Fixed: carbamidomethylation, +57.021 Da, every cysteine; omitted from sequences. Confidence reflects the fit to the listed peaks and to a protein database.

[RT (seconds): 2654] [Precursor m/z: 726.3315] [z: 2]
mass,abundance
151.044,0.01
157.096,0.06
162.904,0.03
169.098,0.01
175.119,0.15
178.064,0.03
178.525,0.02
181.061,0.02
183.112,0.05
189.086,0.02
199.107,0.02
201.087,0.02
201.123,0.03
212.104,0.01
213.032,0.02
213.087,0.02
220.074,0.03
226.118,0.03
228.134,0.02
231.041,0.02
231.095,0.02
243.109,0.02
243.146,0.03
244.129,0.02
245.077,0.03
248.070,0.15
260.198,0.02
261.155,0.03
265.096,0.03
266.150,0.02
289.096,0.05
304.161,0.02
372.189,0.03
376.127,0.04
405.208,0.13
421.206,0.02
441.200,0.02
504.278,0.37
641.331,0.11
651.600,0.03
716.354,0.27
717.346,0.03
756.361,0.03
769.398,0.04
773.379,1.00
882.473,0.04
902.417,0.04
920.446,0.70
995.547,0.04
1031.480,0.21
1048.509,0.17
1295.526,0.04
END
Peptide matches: {"GVSCQFGPDVTER": "99%"}
PTMs: only the fixed ones
Chemical formula: C60H94N18O22S
Calculated mass: 1450.6511 Da
Share of listed intensity explained: 80%
Cleavages seen: 10 of 12
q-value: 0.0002
Residues whose order the peaks leave open: G1-V2, P8-D9
Fragment annotation: 157.096 is b2; 175.119 is y1; 183.112 is int VT-H2O; 201.123 is int VT; 213.087 is int PD; 220.074 is int SC-CO; 226.118 is b3-H2O; 231.095 is int TE; 244.129 is b3; 248.070 is int SC; 289.096 is int CQ; 304.161 is y2; 376.127 is int SCQ; 405.208 is y3; 504.278 is y4; 716.354 is y6; 773.379 is y7; 920.446 is y8; 1031.480 is y9-NH3; 1048.509 is y9

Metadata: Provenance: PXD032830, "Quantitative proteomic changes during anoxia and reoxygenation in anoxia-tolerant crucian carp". Experimental condition: organism: Carassius carassius. Proteolytic enzyme: trypsin. MS instrument: Q Exactive.